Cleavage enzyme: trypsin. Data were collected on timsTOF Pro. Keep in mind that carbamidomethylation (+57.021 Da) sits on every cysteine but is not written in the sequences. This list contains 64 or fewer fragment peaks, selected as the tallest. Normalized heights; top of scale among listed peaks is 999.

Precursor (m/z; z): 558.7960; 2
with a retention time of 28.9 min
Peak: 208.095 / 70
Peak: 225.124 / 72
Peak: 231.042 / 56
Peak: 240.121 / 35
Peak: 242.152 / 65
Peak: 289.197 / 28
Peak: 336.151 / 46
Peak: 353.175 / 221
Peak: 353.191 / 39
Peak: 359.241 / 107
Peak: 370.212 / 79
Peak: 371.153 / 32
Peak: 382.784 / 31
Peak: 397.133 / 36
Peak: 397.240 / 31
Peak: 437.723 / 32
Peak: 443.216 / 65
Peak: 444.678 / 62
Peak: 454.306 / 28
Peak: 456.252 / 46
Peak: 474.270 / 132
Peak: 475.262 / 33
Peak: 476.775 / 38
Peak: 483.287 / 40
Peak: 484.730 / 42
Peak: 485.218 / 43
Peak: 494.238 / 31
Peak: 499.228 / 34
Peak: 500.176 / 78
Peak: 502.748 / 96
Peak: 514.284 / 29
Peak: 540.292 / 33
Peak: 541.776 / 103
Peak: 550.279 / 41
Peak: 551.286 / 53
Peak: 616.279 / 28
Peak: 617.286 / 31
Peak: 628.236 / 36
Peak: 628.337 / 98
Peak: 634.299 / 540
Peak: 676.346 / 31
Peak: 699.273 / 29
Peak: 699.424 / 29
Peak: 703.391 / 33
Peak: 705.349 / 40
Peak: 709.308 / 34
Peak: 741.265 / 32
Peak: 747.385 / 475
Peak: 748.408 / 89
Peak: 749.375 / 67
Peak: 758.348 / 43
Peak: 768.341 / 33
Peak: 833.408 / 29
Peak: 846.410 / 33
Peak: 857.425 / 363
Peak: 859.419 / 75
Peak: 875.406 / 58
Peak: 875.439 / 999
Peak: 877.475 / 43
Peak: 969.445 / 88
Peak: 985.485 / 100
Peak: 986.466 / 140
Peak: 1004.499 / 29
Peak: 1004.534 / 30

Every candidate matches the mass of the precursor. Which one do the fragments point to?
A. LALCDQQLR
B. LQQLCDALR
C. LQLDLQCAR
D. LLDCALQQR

Answer: B, LQQLCDALR. b and y ions matched: 0 for A, 9 for B, 2 for C and 0 for D.

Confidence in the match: 99%
Annotated peaks: b2-NH3 = 225.12, b2 = 242.15, y3 = 359.24, b3 = 370.21, y4-H2O = 456.25, y4 = 474.27, b4 = 483.29, precursor-NH3++ = 550.28, y5-H2O = 616.28, y5 = 634.30, y6 = 747.39, b6 = 758.35, y7-H2O = 857.43, y7 = 875.44, y8-H2O = 985.49, y8-NH3 = 986.47